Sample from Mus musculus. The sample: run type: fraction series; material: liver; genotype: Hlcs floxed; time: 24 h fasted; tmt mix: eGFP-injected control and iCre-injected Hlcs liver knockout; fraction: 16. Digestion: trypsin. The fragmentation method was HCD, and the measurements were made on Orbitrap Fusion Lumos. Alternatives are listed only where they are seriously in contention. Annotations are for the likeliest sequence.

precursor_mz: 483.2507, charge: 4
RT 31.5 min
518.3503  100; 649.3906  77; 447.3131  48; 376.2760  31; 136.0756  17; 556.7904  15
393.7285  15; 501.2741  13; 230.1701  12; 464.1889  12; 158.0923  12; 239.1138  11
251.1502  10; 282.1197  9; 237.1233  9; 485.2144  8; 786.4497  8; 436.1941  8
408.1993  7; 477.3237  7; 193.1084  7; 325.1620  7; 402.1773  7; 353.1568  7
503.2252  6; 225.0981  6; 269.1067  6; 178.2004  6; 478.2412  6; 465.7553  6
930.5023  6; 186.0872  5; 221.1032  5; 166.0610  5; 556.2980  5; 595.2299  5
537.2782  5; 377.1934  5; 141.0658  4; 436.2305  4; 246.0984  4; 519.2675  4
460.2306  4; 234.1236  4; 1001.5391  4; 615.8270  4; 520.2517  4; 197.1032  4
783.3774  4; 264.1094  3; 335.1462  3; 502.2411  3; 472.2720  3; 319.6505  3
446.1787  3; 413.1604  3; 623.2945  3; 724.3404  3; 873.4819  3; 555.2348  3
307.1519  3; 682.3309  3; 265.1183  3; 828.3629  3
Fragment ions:
376.2760	y1+ +K[TMT6plex]
447.3131	y2+ +A
518.3503	y3+ +A
649.3906	y4+ +M
786.4497	y5+ +H
393.7285	y5++
873.4819	y6+ +S
930.5023	y7+ +G
465.7553	y7++
1001.5391	y8+ +A
501.2741	y8++
615.8270	y10++ +TQ
186.0872	b2+ +NA
436.2305	b4+ +IH
537.2782	b5+ +T
556.2980	y9-H2O++
556.7904	y9-NH3++
519.2675	b5-H2O+
520.2517	b5-NH3+
682.3309	b6-H2O+
783.3774	b7-H2O+
158.0923	a2+
197.1032	internal SH-CO
221.1032	internal HT-H2O
225.0981	internal SH
237.1233	internal TY-CO
239.1138	internal HT
251.1502	internal IH
264.1094	internal GSH-H2O
265.1183	internal TY
269.1067	internal HM
282.1197	internal GSH
353.1568	internal AGSH
402.1773	internal HTY
413.1604	internal GSHM
503.2252	internal HTYT
136.0756	immonium Y
230.1701	whole tag
Proposed peptide: NAIHTYTQAGSHMAAK[TMT6plex]
Est. probability: 99%
Precursor mass error: +0.4 ppm; Cleavages seen: 12 of 15; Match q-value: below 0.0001; Source protein: Catalase (Cat, P24270); Position in protein: 507-522